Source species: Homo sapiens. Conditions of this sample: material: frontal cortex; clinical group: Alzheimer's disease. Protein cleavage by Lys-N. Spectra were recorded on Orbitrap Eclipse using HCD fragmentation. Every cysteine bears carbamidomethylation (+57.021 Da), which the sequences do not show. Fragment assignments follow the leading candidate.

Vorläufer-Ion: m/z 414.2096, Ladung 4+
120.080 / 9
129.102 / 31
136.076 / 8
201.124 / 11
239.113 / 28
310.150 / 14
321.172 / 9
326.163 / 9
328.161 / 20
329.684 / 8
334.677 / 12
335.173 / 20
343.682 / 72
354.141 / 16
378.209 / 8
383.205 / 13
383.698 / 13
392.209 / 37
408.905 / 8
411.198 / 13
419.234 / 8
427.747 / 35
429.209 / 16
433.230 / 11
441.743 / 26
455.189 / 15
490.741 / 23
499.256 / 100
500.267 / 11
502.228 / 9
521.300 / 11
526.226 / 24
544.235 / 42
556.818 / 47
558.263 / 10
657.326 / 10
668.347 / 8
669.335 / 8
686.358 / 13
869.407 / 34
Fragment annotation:
328.161: y3 +HTA
429.209: y4 +T
544.235: y5 +D
657.326: y6 +I
686.358: b6
343.682: b6++
392.209: b7++ +P
441.743: b8++ +V
499.256: b9++ +D
310.150: y3-H2O
411.198: y4-H2O
526.226: y5-H2O
668.347: b6-H2O
669.335: b6-NH3
334.677: b6-H2O++
335.173: b6-NH3++
383.205: b7-H2O++
383.698: b7-NH3++
433.230: b8-NH3++
490.741: b9-NH3++
239.113: int TH
354.141: int DTH
455.189: int DTHT
Suggested sequence: KGERQSPVDIDTHTA
ID confidence: 99%
Close rivals: none close
Chemical formula: C68H112N22O26 | Theoretical neutral mass: 1652.8118 Da | Bonds covered: 7 of 14 | From protein: Carbonic anhydrase 2 (CA2, P00918) | Taxon: Homo sapiens | Neutral mass: 1652.809 Da